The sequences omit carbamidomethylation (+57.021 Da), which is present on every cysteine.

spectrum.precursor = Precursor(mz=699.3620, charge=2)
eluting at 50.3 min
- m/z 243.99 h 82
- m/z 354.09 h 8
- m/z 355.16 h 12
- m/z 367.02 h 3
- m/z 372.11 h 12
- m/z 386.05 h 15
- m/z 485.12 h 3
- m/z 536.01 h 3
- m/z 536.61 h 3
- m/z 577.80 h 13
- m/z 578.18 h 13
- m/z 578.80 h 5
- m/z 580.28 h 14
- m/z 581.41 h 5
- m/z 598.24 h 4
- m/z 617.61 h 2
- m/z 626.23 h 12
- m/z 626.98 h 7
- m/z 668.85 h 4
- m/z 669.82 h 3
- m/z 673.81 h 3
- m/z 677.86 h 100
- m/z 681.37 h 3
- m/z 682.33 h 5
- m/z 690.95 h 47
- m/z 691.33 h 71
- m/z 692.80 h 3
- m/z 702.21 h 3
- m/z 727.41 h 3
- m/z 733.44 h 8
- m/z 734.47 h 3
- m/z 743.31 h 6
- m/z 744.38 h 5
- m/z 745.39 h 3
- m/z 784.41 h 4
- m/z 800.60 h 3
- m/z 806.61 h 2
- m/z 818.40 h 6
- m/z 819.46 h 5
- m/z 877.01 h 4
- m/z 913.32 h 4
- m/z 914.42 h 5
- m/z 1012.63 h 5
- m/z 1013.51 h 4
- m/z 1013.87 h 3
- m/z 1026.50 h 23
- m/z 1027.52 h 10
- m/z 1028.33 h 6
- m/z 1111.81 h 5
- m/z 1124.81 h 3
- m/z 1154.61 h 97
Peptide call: RNDGHYGLIQPQ [confident, 99%]
Cleavages seen: 8 of 11; Taxon: Desulfococcus multivorans; Neutral mass: 1396.709 Da; Residues the ladder does not order: R1-D3, G4-H5
Labelled peaks:
* 243.99 = y(2)
* 354.09 = y(3)-18
* 355.16 = y(3)-17
* 372.11 = y(3)
* 386.05 = b(3)
* 485.12 = y(4)
* 577.80 = b(10)(2+)
* 580.28 = b(5)
* 598.24 = y(5)
* 626.23 = b(11)(2+)
* 691.33 = prec-17(2+)
* 743.31 = b(6)
* 818.40 = y(7)
* 913.32 = b(8)
* 1012.63 = y(9)
* 1013.51 = y(9) 13C
* 1026.50 = b(9)
* 1027.52 = b(9) 13C
* 1154.61 = b(10)

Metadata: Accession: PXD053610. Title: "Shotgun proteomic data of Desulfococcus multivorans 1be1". Derived from Desulfococcus multivorans DSM 2059. Sample conditions: strain: 1be1 (DSM 2059); material: cells; extract: whole-cell lysate, tryptic digest (soluble proteins, shotgun). The proteins were cleaved with trypsin. Instrument: Bruker Daltonics amaZon series. MS2 resolution: low (0.5 m/z tolerance).